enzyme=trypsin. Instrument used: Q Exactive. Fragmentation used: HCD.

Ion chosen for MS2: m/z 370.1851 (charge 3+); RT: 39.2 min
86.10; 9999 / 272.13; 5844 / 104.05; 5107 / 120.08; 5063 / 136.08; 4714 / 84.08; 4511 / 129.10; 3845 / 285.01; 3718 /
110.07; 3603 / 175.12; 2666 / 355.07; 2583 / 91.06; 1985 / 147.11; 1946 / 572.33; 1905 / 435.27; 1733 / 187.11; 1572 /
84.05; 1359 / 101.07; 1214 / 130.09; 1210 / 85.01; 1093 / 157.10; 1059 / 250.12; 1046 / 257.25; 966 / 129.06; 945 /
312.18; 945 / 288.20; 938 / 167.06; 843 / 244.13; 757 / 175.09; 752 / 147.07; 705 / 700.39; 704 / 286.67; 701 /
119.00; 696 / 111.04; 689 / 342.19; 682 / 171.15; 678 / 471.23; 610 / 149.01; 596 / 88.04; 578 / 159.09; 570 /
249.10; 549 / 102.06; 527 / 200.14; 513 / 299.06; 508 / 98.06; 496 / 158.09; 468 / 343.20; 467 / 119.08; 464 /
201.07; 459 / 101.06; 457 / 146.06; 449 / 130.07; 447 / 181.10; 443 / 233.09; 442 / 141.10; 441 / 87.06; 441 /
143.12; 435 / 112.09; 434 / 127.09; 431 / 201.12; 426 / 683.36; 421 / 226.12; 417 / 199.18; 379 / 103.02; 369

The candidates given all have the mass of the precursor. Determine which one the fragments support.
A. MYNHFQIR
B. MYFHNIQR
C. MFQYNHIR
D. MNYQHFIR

Option D. b and y ions that find a matching peak: 3 for A, 1 for B, 2 for C and 6 for D.

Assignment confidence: 0.98
Fragment annotation: 175.12 is y1, 288.20 is y2, 435.27 is y3, 572.33 is y4, 286.67 is y4²⁺, 700.39 is y5, 158.09 is y1-NH3, 683.36 is y5-NH3, 342.19 is y5-NH3²⁺, 84.05 is immonium Q-NH3, 86.10 is immonium L/I, 87.06 is immonium N, 101.07 is immonium Q, 104.05 is immonium M, 110.07 is immonium H, 112.09 is immonium R-NH3, 120.08 is immonium F, 136.08 is immonium Y